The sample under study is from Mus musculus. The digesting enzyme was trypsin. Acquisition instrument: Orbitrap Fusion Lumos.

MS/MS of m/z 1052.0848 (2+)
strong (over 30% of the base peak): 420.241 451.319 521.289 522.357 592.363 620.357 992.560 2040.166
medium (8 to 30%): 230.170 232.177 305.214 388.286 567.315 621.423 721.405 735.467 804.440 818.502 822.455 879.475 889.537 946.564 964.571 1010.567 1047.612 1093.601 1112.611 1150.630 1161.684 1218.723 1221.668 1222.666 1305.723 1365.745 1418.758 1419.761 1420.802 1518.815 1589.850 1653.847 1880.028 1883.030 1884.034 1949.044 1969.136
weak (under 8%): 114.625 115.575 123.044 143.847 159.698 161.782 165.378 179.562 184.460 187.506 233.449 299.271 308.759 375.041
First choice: (tmtpro)-DTVTTGLTGAM(ox)NVAK(tmtpro) [0.99]
Modifications: a TMTpro tag on the N-terminus, oxidation on M11 and a TMTpro tag on K15; Theoretical neutral mass: 2102.1539 Da; Mass error: +0.6 ppm; Backbone bonds with an ion: 14 of 14; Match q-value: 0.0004; Source protein: Perilipin-4 (Plin4, O88492); Neutral mass: 2102.155 Da; Residues whose order the peaks leave open: none
Peak labels:
451.319: y1 +K(tmtpro)
522.357: y2 +A
621.423: y3 +V
735.467: y4 +N
1010.567: y7 +GAM(ox)
420.241: b1 +(tmtpro)-D
521.289: b2 +T
620.357: b3 +V
721.405: b4 +T
822.455: b5 +T
879.475: b6 +G
992.560: b7 +L
1093.601: b8 +T
1150.630: b9 +G
1221.668: b10 +A
818.502: y5-CH4SO
889.537: y6-CH4SO
946.564: y7-CH4SO
1047.612: y8-CH4SO
1365.745: y11-NH3
804.440: b5-H2O
592.363: a3
305.214: whole tag